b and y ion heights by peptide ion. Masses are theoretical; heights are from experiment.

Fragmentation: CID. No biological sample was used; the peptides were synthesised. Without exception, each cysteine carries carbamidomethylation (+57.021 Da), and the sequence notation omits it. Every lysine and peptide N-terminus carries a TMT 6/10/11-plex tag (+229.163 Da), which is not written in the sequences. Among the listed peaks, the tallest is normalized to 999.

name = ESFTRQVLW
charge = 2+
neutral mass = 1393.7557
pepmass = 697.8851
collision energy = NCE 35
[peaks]
ion at 205.097, 20 "y1"
ion at 318.181, 70 "y2"
ion at 359.213, 130 "b1"
ion at 417.250, 40 "y3"
ion at 425.735, 200 "b5^2+"
ion at 446.245, 80 "b2"
ion at 489.764, 210 "b6^2+"
ion at 539.298, 559 "b7^2+"
ion at 545.308, 30 "y4"
ion at 593.313, 150 "b3"
ion at 595.840, 999 "b8^2+"
ion at 802.457, 70 "y6"
ion at 850.462, 90 "b5"
ion at 949.525, 70 "y7"
ion at 978.521, 20 "b6"
ion at 1036.557, 270 "y8"
ion at 1077.589, 110 "b7"
ion at 1190.673, 90 "b8"
//

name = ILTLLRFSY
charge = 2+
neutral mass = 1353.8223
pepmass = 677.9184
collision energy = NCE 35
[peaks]
ion at 269.113, 87 "y2"
ion at 343.254, 434 "b1"
ion at 416.182, 22 "y3"
ion at 450.253, 195 "y7^2+"
ion at 456.338, 369 "b2"
ion at 470.331, 673 "b6^2+"
ion at 543.865, 174 "b7^2+"
ion at 557.386, 261 "b3"
ion at 572.283, 152 "y4"
ion at 587.381, 586 "b8^2+"
ion at 670.470, 282 "b4"
ion at 685.367, 109 "y5"
ion at 783.554, 304 "b5"
ion at 798.451, 152 "y6"
ion at 899.499, 500 "y7"
ion at 939.655, 22 "b6"
ion at 1012.583, 999 "y8"
//

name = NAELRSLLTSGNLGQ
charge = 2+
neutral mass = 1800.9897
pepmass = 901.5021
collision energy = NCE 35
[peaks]
ion at 317.182, 10 "y3"
ion at 344.213, 50 "b1"
ion at 415.250, 40 "b2"
ion at 507.301, 20 "b7^2+"
ion at 544.293, 160 "b3"
ion at 563.843, 30 "b8^2+"
ion at 575.278, 20 "y6"
ion at 614.367, 30 "b9^2+"
ion at 657.377, 70 "b4"
ion at 676.326, 30 "y7"
ion at 686.393, 60 "b11^2+"
ion at 729.899, 120 "y14^2+"
ion at 743.415, 999 "b12^2+"
ion at 789.410, 20 "y8"
ion at 799.957, 480 "b13^2+"
ion at 813.478, 70 "b5"
ion at 828.468, 799 "b14^2+"
ion at 1013.594, 60 "b7"
ion at 1126.678, 160 "b8"
ion at 1145.627, 40 "y11"
ion at 1227.726, 80 "b9"
ion at 1258.711, 160 "y12"
ion at 1314.758, 30 "b10"
ion at 1371.779, 30 "b11"
ion at 1387.754, 40 "y13"
ion at 1458.791, 70 "y14"
ion at 1485.822, 50 "b12"
ion at 1598.906, 10 "b13"
ion at 1655.928, 40 "b14"
//

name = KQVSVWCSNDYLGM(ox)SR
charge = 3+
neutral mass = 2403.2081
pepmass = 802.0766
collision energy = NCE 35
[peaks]
ion at 358.247, 71 "b2^2+"
ion at 407.781, 143 "b3^2+"
ion at 451.297, 357 "b4^2+"
ion at 500.831, 285 "b5^2+"
ion at 579.292, 143 "y5"
ion at 593.871, 357 "b6^2+"
ion at 673.886, 357 "b7^2+"
ion at 717.402, 71 "b8^2+"
ion at 742.355, 285 "y6"
ion at 831.937, 999 "b10^2+"
ion at 913.469, 214 "b11^2+"
ion at 970.011, 214 "b12^2+"
ion at 971.425, 143 "y8"
ion at 998.522, 71 "b13^2+"
ion at 1000.656, 143 "b5"
ion at 1058.457, 143 "y9"
ion at 1218.488, 143 "y10"
ion at 1404.567, 71 "y11"
//

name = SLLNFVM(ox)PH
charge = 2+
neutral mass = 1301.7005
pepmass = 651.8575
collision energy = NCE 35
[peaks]
ion at 253.130, 350 "y2"
ion at 317.202, 20 "b1"
ion at 400.165, 50 "y3"
ion at 430.286, 40 "b2"
ion at 493.760, 10 "y8^2+"
ion at 499.233, 30 "y4"
ion at 543.370, 70 "b3"
ion at 657.413, 90 "b4"
ion at 760.345, 20 "y6"
ion at 804.482, 200 "b5"
ion at 873.429, 20 "y7"
ion at 903.550, 450 "b6"
ion at 986.513, 320 "y8"
ion at 1050.586, 999 "b7"
//

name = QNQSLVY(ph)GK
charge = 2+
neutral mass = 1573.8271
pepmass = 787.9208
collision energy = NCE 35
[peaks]
ion at 358.229, 260 "b1"
ion at 376.276, 999 "y1"
ion at 388.201, 50 "y4^2+"
ion at 433.297, 320 "y2"
ion at 472.272, 260 "b2"
ion at 488.259, 130 "y6^2+"
ion at 552.289, 60 "y7^2+"
ion at 600.330, 450 "b3"
ion at 609.310, 20 "y8^2+"
ion at 676.327, 470 "y3"
ion at 687.362, 529 "b4"
ion at 775.395, 589 "y4"
ion at 800.446, 240 "b5"
ion at 888.479, 280 "y5"
ion at 899.515, 500 "b6"
ion at 975.511, 500 "y6"
ion at 1103.570, 90 "y7"
ion at 1142.544, 240 "b7"
ion at 1199.566, 390 "b8"
ion at 1217.613, 410 "y8"
//

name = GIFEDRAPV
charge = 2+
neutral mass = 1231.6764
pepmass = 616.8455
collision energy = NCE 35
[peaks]
ion at 215.139, 110 "y2"
ion at 286.176, 20 "y3"
ion at 287.192, 90 "b1"
ion at 343.677, 50 "y6^2+"
ion at 400.276, 130 "b2"
ion at 442.277, 549 "y4"
ion at 473.753, 140 "y8^2+"
ion at 474.261, 999 "b6^2+"
ion at 509.780, 350 "b7^2+"
ion at 547.344, 110 "b3"
ion at 557.304, 500 "y5"
ion at 558.306, 829 "b8^2+"
ion at 676.387, 539 "b4"
ion at 686.347, 30 "y6"
ion at 791.414, 629 "b5"
ion at 833.415, 160 "y7"
ion at 946.499, 40 "y8"
ion at 947.515, 40 "b6"
ion at 1018.552, 10 "b7"
//

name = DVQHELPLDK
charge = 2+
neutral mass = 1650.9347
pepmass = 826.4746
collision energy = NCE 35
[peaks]
ion at 345.197, 200 "b1"
ion at 376.276, 629 "y1"
ion at 444.266, 160 "b2"
ion at 491.303, 100 "y2"
ion at 540.816, 20 "y7^2+"
ion at 572.324, 350 "b3"
ion at 604.387, 30 "y3"
ion at 654.380, 30 "y9^2+"
ion at 701.440, 999 "y4"
ion at 709.383, 280 "b4"
ion at 814.524, 330 "y5"
ion at 838.426, 470 "b5"
ion at 943.566, 210 "y6"
ion at 951.510, 649 "b6"
ion at 1048.562, 20 "b7"
ion at 1080.625, 270 "y7"
ion at 1161.646, 50 "b8"
ion at 1208.684, 40 "y8"
ion at 1276.673, 519 "b9"
ion at 1307.752, 80 "y9"
//

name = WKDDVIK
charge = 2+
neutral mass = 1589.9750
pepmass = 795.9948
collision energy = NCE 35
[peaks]
ion at 376.276, 390 "y1"
ion at 416.250, 50 "b1"
ion at 489.360, 150 "y2"
ion at 502.284, 240 "b4^2+"
ion at 551.818, 50 "b5^2+"
ion at 588.428, 999 "y3"
ion at 608.361, 100 "b6^2+"
ion at 703.455, 679 "y4"
ion at 773.507, 170 "b2"
ion at 818.482, 120 "y5"
ion at 888.534, 699 "b3"
ion at 1003.561, 889 "b4"
ion at 1102.630, 180 "b5"
ion at 1175.740, 110 "y6"
ion at 1215.714, 310 "b6"
//

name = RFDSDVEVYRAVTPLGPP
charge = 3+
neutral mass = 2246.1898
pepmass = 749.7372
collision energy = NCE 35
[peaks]
ion at 213.123, 20 "y2"
ion at 270.145, 20 "y3"
ion at 324.687, 10 "b3^2+"
ion at 425.716, 60 "b5^2+"
ion at 480.282, 60 "y5"
ion at 539.772, 20 "b7^2+"
ion at 581.329, 70 "y6"
ion at 585.338, 20 "y11^2+"
ion at 648.367, 30 "b3"
ion at 649.859, 40 "y12^2+"
ion at 670.838, 20 "b9^2+"
ion at 680.398, 20 "y7"
ion at 699.393, 40 "y13^2+"
ion at 735.399, 30 "b4"
ion at 784.407, 10 "b11^2+"
ion at 833.941, 230 "b12^2+"
ion at 850.426, 20 "b5"
ion at 884.465, 210 "b13^2+"
ion at 931.470, 20 "y17^2+"
ion at 989.533, 480 "b15^2+"
ion at 1018.044, 999 "b16^2+"
ion at 1397.779, 10 "y13"
//

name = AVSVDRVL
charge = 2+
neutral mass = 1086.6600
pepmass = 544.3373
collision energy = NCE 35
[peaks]
ion at 231.170, 30 "y2"
ion at 301.207, 140 "b1"
ion at 387.271, 569 "y3"
ion at 400.276, 140 "b2"
ion at 429.256, 869 "b6^2+"
ion at 478.790, 230 "b7^2+"
ion at 487.308, 999 "b3"
ion at 502.298, 40 "y4"
ion at 586.376, 180 "b4"
ion at 601.367, 20 "y5"
ion at 688.399, 140 "y6"
ion at 701.403, 689 "b5"
ion at 787.467, 170 "y7"
//

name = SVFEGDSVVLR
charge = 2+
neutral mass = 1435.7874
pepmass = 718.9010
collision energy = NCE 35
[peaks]
ion at 288.203, 29 "y2"
ion at 317.202, 145 "b1"
ion at 387.271, 29 "y3"
ion at 416.271, 159 "b2"
ion at 486.340, 14 "y4"
ion at 563.339, 130 "b3"
ion at 573.372, 999 "y5"
ion at 688.399, 72 "y6"
ion at 692.382, 275 "b4"
ion at 745.420, 246 "y7"
ion at 749.403, 43 "b5"
ion at 864.430, 869 "b6"
ion at 874.463, 116 "y8"
ion at 951.462, 130 "b7"
ion at 1021.531, 261 "y9"
ion at 1050.531, 174 "b8"
ion at 1120.600, 130 "y10"
ion at 1149.599, 188 "b9"
ion at 1262.683, 145 "b10"
//